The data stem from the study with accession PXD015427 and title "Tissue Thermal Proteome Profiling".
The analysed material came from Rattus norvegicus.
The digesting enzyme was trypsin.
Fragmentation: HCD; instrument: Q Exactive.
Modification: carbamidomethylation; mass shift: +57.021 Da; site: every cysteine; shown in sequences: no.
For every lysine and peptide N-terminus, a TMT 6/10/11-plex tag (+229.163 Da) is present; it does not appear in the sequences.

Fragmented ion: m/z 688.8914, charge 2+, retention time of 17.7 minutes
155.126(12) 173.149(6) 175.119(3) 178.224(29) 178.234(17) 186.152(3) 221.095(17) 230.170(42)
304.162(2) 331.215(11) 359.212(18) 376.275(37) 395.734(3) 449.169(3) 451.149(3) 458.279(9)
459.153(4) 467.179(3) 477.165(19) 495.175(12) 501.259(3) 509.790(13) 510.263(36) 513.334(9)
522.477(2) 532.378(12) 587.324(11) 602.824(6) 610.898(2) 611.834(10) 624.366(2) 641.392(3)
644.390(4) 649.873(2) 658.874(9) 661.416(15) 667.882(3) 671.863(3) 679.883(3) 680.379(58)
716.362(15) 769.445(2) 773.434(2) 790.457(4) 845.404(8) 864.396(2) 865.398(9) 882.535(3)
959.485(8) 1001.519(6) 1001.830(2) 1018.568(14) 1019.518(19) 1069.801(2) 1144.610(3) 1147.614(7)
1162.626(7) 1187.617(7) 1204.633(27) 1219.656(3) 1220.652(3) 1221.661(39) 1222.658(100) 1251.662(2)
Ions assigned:
230.170: whole tag
331.215: a1
359.212: b1
376.275: y1
395.734: y4++
458.279: b2
501.259: b6++
509.790: y6++
532.378: y2
587.324: b3
644.390: y3-NH3
661.416: y3
679.883: parent-H2O++
680.379: parent-NH3++
716.362: b4
773.434: y4-NH3
790.457: y4
845.404: b5
1001.519: b6
1018.568: y6
Candidate: EVEEERK
P(correct): 99%
Lower-ranked matches: -
Chemical formula: C53[13C]8H103N13[15N]2O20; Monoisotopic mass: 1375.7713 Da; Precursor error: -2.2 ppm; Bond coverage: 6 of 6; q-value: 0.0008; From protein: DNA repair protein RAD50 (Rad50, Q9JIL8); Location: 1033-1039; Protein's organism: Rattus norvegicus; Residues the ladder does not order: none